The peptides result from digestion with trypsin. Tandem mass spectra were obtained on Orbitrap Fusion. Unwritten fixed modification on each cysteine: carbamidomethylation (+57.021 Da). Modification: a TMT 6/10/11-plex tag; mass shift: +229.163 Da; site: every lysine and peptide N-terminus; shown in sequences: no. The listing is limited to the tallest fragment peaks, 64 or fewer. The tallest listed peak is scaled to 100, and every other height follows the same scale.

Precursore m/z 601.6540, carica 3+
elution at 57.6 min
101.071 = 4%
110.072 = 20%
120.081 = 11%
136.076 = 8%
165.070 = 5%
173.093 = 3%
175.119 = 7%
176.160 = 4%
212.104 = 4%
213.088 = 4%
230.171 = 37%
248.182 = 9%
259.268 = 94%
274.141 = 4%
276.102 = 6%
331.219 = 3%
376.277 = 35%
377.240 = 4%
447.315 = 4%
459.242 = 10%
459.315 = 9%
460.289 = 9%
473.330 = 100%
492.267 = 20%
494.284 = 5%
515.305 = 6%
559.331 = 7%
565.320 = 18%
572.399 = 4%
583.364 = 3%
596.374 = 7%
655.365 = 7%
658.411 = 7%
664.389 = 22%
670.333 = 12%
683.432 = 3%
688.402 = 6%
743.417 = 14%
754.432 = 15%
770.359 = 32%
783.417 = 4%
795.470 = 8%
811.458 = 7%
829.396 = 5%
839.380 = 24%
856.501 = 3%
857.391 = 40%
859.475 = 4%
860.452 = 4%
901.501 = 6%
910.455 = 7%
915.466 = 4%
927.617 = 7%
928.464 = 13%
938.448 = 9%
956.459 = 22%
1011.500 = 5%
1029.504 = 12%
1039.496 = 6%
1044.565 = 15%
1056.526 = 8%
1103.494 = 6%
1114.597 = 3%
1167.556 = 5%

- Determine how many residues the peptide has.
  11 residues.

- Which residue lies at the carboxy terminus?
  Lysine (K).

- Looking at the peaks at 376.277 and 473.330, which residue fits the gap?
  The gap amounts to 97.053; the matching residue is proline (P) at residue mass 97.053.

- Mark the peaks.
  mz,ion
376.28,y1 +K
473.33,y2 +P
572.40,y3 +V
377.24,b1 +F
492.27,b2 +N[+0.9840]
770.36,b4 +YD
857.39,b5 +S
956.46,b6 +V
1103.49,b7 +M[+15.9949]
683.43,y4-NH3
839.38,b5-H2O
938.45,b6-H2O
1039.50,b7-CH4SO
1167.56,b8-CH4SO
829.40,a5
928.46,a6
101.07,immonium Q
120.08,immonium F
136.08,immonium Y
230.17,whole tag

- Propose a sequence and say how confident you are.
  FN[+0.9840]YDSVM[+15.9949]QVPK (confidence 99%)

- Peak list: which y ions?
  y1, y2 and y3.

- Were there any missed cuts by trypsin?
  Missed sites: 0.

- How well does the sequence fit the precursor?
  Error +4.2 ppm vs. calculated m/z 601.6515.